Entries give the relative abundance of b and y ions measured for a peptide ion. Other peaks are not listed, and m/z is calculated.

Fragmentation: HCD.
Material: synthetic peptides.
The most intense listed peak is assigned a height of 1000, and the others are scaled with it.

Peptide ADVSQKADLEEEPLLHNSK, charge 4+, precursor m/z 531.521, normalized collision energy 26
- '147.113','40' = y_1
- '187.071','250' = b_2
- '234.145','40' = y_2
- '286.140','60' = b_3
- '315.166','20' = b_6²⁺
- '348.188','20' = y_3
- '356.211','10' = y_6²⁺
- '373.172','20' = b_4
- '404.737','350' = y_7²⁺
- '408.198','20' = b_8²⁺
- '436.898','10' = y_11³⁺
- '469.259','50' = y_8²⁺
- '485.247','150' = y_4
- '501.230','20' = b_5
- '529.262','20' = b_10²⁺
- '533.780','110' = y_9²⁺
- '541.618','40' = y_14³⁺
- '584.304','50' = y_15³⁺
- '598.301','100' = y_10²⁺
- '598.331','30' = y_5
- '613.315','1000' = y_16³⁺
- '629.325','40' = b_6
- '646.337','900' = y_17³⁺
- '654.843','80' = y_11²⁺
- '684.680','330' = y_18³⁺
- '711.415','30' = y_6
- '712.357','70' = y_12²⁺
- '747.875','60' = y_13²⁺
- '808.468','300' = y_7
- '811.923','80' = y_14²⁺
- '815.389','100' = b_8
- '919.468','30' = y_16²⁺
- '928.473','30' = b_9
- '937.510','40' = y_8
- '1066.553','20' = y_9

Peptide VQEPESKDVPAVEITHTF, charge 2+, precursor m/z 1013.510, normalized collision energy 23
- '228.134','10' = b_2
- '357.177','20' = b_3
- '404.193','20' = y_3
- '505.241','20' = y_4
- '747.367','20' = y_6
- '835.425','60' = y_15²⁺
- '880.447','30' = b_16²⁺
- '899.947','20' = y_16²⁺
- '913.426','10' = b_8
- '930.971','70' = b_17²⁺
- '1012.495','40' = b_9
- '1014.525','1000' = y_9

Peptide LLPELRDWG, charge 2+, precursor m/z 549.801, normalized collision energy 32
- '227.175','90' = b_2
- '262.119','20' = y_2
- '436.717','1000' = y_7²⁺
- '533.247','40' = y_4
- '646.331','360' = y_5
- '775.373','330' = y_6
- '872.426','810' = y_7

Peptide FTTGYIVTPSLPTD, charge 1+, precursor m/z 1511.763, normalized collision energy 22
- '332.145','120' = y_3
- '445.229','20' = y_4
- '570.256','30' = b_5
- '629.314','1000' = y_6
- '683.340','100' = b_6
- '730.362','520' = y_7
- '782.408','160' = b_7
- '829.430','170' = y_8
- '883.456','480' = b_8
- '942.514','40' = y_9
- '980.509','70' = b_9
- '1067.541','100' = b_10
- '1162.599','480' = y_11
- '1180.625','810' = b_11
- '1263.647','20' = y_12
- '1277.678','10' = b_12
- '1378.725','20' = b_13

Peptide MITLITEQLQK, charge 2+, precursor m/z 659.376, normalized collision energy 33
- '147.113','160' = y_1
- '245.132','890' = b_2
- '275.171','210' = y_2
- '346.180','770' = b_3
- '388.255','260' = y_3
- '430.248','20' = y_7²⁺
- '459.264','190' = b_4
- '516.314','240' = y_4
- '572.348','30' = b_5
- '645.357','240' = y_5
- '746.404','1000' = y_6
- '859.488','780' = y_7
- '972.572','280' = y_8
- '1073.620','780' = y_9
- '1186.704','40' = y_10

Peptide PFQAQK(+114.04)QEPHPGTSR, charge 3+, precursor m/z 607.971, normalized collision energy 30
- '175.119','60' = y_1
- '245.128','360' = b_2
- '262.151','70' = y_2
- '373.187','360' = b_3
- '376.196','230' = y_7²⁺
- '420.220','80' = y_4
- '440.717','50' = y_8²⁺
- '444.224','90' = b_4
- '504.746','70' = y_9²⁺
- '517.273','1000' = y_5
- '572.283','80' = b_5
- '625.815','230' = y_10²⁺
- '653.320','140' = b_10²⁺
- '654.332','90' = y_6
- '689.845','170' = y_11²⁺
- '725.363','620' = y_12²⁺
- '751.385','500' = y_7
- '780.881','350' = b_13²⁺
- '789.393','500' = y_13²⁺
- '814.421','110' = b_6
- '862.927','280' = y_14²⁺
- '880.427','120' = y_8
- '1008.486','60' = y_9
- '1071.522','60' = b_8

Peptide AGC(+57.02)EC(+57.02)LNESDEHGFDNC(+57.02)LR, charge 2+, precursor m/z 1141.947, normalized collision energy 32
- '175.119','240' = y_1
- '288.203','80' = y_2
- '289.096','220' = b_3
- '418.139','150' = b_4
- '448.234','120' = y_3
- '562.277','890' = y_4
- '578.170','220' = b_5
- '677.304','280' = y_5
- '691.254','110' = b_6
- '796.823','60' = y_13²⁺
- '805.297','80' = b_7
- '824.372','230' = y_6
- '853.365','70' = y_14²⁺
- '881.393','1000' = y_7
- '933.381','190' = y_15²⁺
- '934.339','150' = b_8
- '997.902','80' = y_16²⁺
- '1018.452','570' = y_8
- '1106.428','60' = y_18²⁺
- '1147.495','470' = y_9
- '1262.522','270' = y_10
- '1349.554','500' = y_11
- '1402.500','160' = b_12
- '1478.596','290' = y_12
- '1592.639','350' = y_13
- '1705.724','100' = y_14
- '1721.617','100' = b_15

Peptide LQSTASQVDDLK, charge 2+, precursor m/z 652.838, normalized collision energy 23
- '147.113','30' = y_1
- '242.150','700' = b_2
- '260.197','60' = y_2
- '329.182','110' = b_3
- '375.224','30' = y_3
- '430.230','20' = b_4
- '490.251','60' = y_4
- '501.267','40' = b_5
- '532.267','10' = y_10²⁺
- '588.299','10' = b_6
- '589.319','50' = y_5
- '596.296','90' = y_11²⁺
- '717.378','50' = y_6
- '804.410','200' = y_7
- '815.426','10' = b_8
- '875.447','140' = y_8
- '930.453','10' = b_9
- '976.495','150' = y_9
- '1063.527','1000' = y_10

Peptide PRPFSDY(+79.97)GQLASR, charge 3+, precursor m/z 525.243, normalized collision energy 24
- '175.119','80' = y_1
- '223.640','70' = y_4²⁺
- '254.161','290' = b_2
- '262.151','200' = y_2
- '287.669','30' = y_5²⁺
- '293.161','10' = b_5²⁺
- '316.180','20' = y_6²⁺
- '333.188','850' = y_3
- '350.674','210' = b_6²⁺
- '446.272','970' = y_4
- '472.189','520' = b_7²⁺
- '495.208','90' = y_8²⁺
- '498.282','140' = b_4
- '500.700','310' = b_8²⁺
- '538.724','80' = y_9²⁺
- '564.729','1000' = b_9²⁺
- '574.331','180' = y_5
- '585.314','130' = b_5
- '612.258','30' = y_10²⁺
- '621.271','270' = b_10²⁺
- '631.352','280' = y_6
- '660.785','300' = y_11²⁺
- '700.341','230' = b_6
- '738.835','20' = y_12²⁺
- '874.382','110' = y_7
- '943.371','90' = b_7
- '989.409','20' = y_8
- '1000.392','200' = b_8
- '1128.451','300' = b_9

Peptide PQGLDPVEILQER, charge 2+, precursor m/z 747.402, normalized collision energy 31
- '175.119','90' = y_1
- '226.119','340' = b_2
- '283.140','160' = b_3
- '304.162','20' = y_2
- '396.224','90' = b_4
- '432.220','40' = y_3
- '492.280','40' = y_8²⁺
- '511.251','450' = b_5
- '545.304','70' = y_4
- '658.388','80' = y_5
- '698.875','30' = y_12²⁺
- '707.372','20' = b_7
- '787.431','100' = y_6
- '836.415','20' = b_8
- '886.499','40' = y_7
- '949.499','10' = b_9
- '983.552','1000' = y_8
- '1062.583','10' = b_10
- '1098.579','260' = y_9
- '1211.663','40' = y_10
- '1268.684','350' = y_11
- '1396.743','20' = y_12

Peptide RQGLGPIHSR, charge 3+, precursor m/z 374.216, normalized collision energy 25
- '175.119','56' = y_1
- '200.109','200' = y_3²⁺
- '228.140','22' = b_4²⁺
- '256.651','44' = y_4²⁺
- '262.151','167' = y_2
- '285.167','11' = b_2
- '305.177','233' = y_5²⁺
- '333.688','156' = y_6²⁺
- '342.188','167' = b_3
- '399.210','667' = y_3
- '430.248','22' = b_8²⁺
- '455.272','89' = b_4
- '512.294','1000' = y_4
- '609.347','100' = y_5
- '666.368','89' = y_6
- '722.431','100' = b_7

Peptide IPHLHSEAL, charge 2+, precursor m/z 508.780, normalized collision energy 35
- '132.102','802' = y_1
- '203.139','766' = y_2
- '211.144','296' = b_2
- '299.677','123' = b_5²⁺
- '343.193','148' = b_6²⁺
- '348.203','333' = b_3
- '403.711','247' = y_7²⁺
- '407.714','444' = b_7²⁺
- '419.214','49' = y_4
- '443.233','444' = b_8²⁺
- '452.238','1000' = y_8²⁺
- '461.287','123' = b_4
- '556.273','531' = y_5
- '598.346','161' = b_5
- '669.357','247' = y_6
- '685.378','62' = b_6
- '806.416','457' = y_7
- '814.421','198' = b_7
- '885.458','247' = b_8
- '903.468','506' = y_8